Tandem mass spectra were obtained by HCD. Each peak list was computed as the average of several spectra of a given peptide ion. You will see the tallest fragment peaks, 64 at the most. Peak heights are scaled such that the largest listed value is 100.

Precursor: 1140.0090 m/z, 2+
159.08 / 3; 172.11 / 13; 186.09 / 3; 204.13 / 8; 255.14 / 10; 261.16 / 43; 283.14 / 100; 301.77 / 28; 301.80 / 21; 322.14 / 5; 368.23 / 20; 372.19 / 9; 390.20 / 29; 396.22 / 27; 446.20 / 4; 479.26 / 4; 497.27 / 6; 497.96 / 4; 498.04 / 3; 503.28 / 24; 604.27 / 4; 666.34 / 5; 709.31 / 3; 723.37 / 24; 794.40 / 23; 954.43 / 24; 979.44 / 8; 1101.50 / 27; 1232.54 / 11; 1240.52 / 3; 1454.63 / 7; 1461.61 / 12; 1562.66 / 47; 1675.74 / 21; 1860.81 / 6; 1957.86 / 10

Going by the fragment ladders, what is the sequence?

The precursor sits at m/z 1140.0090 with charge 2+, so the neutral mass is 2278.003 Da.

The y ions, taken from the C-terminus, build up from water plus a proton (19.018):
y2 204.13: +185.11 = a gap that could be G + K
y3 261.16: +57.03 = G
y4 390.20: +129.04 = E
y5 503.28: +113.08 = L/I
y6 666.34: +163.06 = Y
y7 723.37: +57.03 = G
y8 794.40: +71.03 = A
y? 954.43: +160.03 = a gap that could be C + G
y? 1101.50: +147.07 = F
y? 1232.54: +131.04 = M
y? 1461.61: +229.07 = a gap that could be D + N
y? 1562.66: +101.05 = T
y? 1675.74: +113.08 = L/I
y? 1860.81: +185.07 = a gap that could be A + N, or G + Q
y? 1957.86: +97.05 = P
Delta (MH+ - last y): 321.15 = residues not identified by this step

b ions: N-terminus first, starting mass one proton (1.007):
b2 159.08: +158.07 = a gap that could be A + S, or G + T
b3 322.14: +163.06 = Y
b? 604.27: +282.13 = residues not identified by this step

Combined: [158.07 Da]YP[185.07 Da]LT[229.07 Da]MF[160.03 Da]AGYLEG[185.11 Da]. These steps give only the mass of each gap. Mass does not tell L from I, so L stands for either.

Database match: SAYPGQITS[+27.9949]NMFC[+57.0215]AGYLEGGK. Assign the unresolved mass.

158.07: SA, 158.069 by calculation
185.07: GQ, 185.080 by calculation
229.07: S[+27.9949]N, 229.070 by calculation
160.03: C[+57.0215], 160.031 by calculation
185.11: GK, 185.116 by calculation
Calculated mass 2278.003 Da; observed 2278.003 Da.

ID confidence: 0.98
Fragment matches: y2 (204.13), y3 (261.16), y4 (390.20), y5 (503.28), y6 (666.34), y7 (723.37), y8 (794.40), y9 (954.43), y10 (1101.50), y11 (1232.54), y13 (1461.61), y14 (1562.66), y15 (1675.74), y17 (1860.81), y18 (1957.86), y18++ (979.44), b2 (159.08), b3 (322.14), b6 (604.27), y4-H2O (372.19), int. GQ (186.09), int. PGQ (283.14), int. PGQI (396.22), int. YPGQ (446.20), int. PGQIT (497.27)